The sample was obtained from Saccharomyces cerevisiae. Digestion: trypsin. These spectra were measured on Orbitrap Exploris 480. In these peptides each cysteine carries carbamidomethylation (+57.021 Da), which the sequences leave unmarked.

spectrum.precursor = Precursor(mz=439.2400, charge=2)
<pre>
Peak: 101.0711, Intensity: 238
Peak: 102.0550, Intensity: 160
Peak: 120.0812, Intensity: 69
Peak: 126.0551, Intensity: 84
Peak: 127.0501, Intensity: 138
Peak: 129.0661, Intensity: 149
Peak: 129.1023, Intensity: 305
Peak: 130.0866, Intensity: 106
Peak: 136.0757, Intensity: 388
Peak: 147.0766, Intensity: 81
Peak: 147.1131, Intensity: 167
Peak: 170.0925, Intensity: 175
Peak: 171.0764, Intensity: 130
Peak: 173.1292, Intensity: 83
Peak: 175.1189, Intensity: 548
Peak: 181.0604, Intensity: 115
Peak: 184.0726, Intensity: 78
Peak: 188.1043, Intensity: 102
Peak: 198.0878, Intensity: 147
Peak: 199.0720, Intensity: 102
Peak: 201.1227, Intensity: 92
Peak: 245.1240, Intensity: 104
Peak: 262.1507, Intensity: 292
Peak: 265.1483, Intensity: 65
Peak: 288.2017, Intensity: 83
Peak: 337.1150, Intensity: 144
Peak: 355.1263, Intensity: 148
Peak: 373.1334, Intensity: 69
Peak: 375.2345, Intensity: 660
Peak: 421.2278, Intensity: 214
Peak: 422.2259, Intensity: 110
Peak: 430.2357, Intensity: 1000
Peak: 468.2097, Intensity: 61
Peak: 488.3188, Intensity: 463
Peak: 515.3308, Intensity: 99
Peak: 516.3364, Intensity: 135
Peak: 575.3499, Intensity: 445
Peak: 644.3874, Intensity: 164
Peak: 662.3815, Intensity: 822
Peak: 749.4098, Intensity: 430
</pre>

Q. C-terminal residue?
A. Arginine, written R.

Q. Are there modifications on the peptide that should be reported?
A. No, none to report.

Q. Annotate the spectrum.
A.
175.1189: y1
262.1507: y2
375.2345: y3
488.3188: y4
575.3499: y5
662.3815: y6
749.4098: y7
245.1240: y2-17
198.0878: b2-18
199.0720: b2-17
373.1334: b4-17
101.0711: a1
188.1043: a2
430.2357: precursor-18^2+
173.1292: int(SL-28)
201.1227: int(SL)

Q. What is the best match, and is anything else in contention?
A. QSSSLLSR 0.99

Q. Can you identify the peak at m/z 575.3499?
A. You are looking at y5 at m/z 575.3499, which corresponds to the last 5 residues (SLLSR), charge 1+.

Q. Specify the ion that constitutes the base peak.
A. The peak at m/z 430.2357 comes from precursor-18^2+, that is, the whole peptide after loss of water.

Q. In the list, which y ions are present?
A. y1, y2, y3, y4, y5, y6 and y7.

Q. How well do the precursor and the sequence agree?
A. The theoretical m/z is 439.2405, which gives an error of -1.2 ppm.